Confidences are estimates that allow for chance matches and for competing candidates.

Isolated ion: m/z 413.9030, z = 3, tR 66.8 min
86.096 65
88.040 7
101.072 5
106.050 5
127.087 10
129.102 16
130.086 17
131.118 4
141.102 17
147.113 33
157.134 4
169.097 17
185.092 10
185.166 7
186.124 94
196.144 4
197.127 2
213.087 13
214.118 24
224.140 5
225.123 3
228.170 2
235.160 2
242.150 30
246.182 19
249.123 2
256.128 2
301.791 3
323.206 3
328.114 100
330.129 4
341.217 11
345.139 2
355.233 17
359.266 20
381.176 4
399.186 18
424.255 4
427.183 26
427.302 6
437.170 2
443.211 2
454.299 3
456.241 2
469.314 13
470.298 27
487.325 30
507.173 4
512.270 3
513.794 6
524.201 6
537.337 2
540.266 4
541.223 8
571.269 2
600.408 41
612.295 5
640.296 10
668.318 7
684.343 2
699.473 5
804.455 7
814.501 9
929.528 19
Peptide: NVPDDVLQLVK, probability 0.99
Modified residues: none; Chemical formula: C55H94N14O18; Protein's organism: Sordaria macrospora
Ion assignments:
86.096 65 L/I immonium
88.040 7 D immonium
101.072 5 Q immonium
106.050 5 ?
127.087 10 ?
129.102 16 y1-H2O
130.086 17 y1-NH3
131.118 4 ?
141.102 17 ?
147.113 33 y1
157.134 4 ?
169.097 17 ?
185.092 10 int. PD-CO
185.166 7 ?
186.124 94 a2
196.144 4 ?
197.127 2 int. VP
213.087 13 int. PD
214.118 24 b2
224.140 5 ?
225.123 3 ?
228.170 2 y2-H2O
235.160 2 ?
242.150 30 int. LQ
246.182 19 y2
249.123 2 ?
256.128 2 ?
301.791 3 ?
323.206 3 ?
328.114 100 int. PDD
330.129 4 int. DDV
341.217 11 int. VLQ
345.139 2 ?
355.233 17 int. LQL
359.266 20 y3
381.176 4 ?
399.186 18 ?
424.255 4 ?
427.183 26 int. VPDD
427.302 6 ?
437.170 2 ?
443.211 2 int. DDVL
454.299 3 int. VLQL
456.241 2 int. DVLQ
469.314 13 y4-H2O
470.298 27 y4-NH3
487.325 30 y4
507.173 4 ?
512.270 3 ?
513.794 6 y9++
524.201 6 b5-NH3
537.337 2 ?
540.266 4 int. PDDVL
541.223 8 b5
571.269 2 ?
600.408 41 y5
612.295 5 a6
640.296 10 b6
668.318 7 ?
684.343 2 ?
699.473 5 y6
804.455 7 ?
814.501 9 y7
929.528 19 y8

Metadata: Organism: Sordaria macrospora. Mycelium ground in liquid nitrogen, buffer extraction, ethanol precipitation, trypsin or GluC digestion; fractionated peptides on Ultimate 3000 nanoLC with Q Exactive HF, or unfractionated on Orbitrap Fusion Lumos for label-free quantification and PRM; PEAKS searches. Proteins were proteolysed with trypsin.